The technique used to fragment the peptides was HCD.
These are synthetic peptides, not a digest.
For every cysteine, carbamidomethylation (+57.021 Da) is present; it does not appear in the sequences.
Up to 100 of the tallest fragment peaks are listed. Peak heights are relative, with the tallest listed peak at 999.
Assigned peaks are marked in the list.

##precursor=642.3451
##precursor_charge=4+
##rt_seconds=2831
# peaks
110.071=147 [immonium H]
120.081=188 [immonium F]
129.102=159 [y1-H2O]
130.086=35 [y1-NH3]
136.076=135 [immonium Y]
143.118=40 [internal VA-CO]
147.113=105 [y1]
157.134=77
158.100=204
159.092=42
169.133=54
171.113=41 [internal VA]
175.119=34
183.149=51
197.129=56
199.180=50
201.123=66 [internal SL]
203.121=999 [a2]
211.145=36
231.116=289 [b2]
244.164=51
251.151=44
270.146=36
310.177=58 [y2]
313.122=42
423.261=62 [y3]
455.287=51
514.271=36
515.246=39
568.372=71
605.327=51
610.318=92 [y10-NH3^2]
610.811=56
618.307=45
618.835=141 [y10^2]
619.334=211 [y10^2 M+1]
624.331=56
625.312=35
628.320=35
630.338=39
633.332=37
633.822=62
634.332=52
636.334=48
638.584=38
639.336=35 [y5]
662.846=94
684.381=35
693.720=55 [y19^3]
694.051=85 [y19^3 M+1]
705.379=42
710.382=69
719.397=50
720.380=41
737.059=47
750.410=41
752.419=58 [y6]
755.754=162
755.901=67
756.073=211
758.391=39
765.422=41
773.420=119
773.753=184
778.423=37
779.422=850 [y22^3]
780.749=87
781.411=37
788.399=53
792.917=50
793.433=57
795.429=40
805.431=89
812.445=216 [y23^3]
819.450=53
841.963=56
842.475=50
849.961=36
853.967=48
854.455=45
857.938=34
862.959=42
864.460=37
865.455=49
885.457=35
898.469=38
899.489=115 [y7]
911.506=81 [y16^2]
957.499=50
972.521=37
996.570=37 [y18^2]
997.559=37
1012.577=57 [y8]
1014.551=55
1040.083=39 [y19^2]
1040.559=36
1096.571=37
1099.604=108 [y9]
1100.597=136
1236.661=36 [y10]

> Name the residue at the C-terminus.
K, that is, lysine.

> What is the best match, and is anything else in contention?
1) MVAGESGLGKSTLVHSLFLTDLYK, probability 99%

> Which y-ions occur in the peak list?
y1, y2, y3, y5, y6, y7, y8, y9, y10, y16, y18, y19, y22 and y23.

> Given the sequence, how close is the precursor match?
Error in ppm: 0.0 (calculated m/z 642.3451).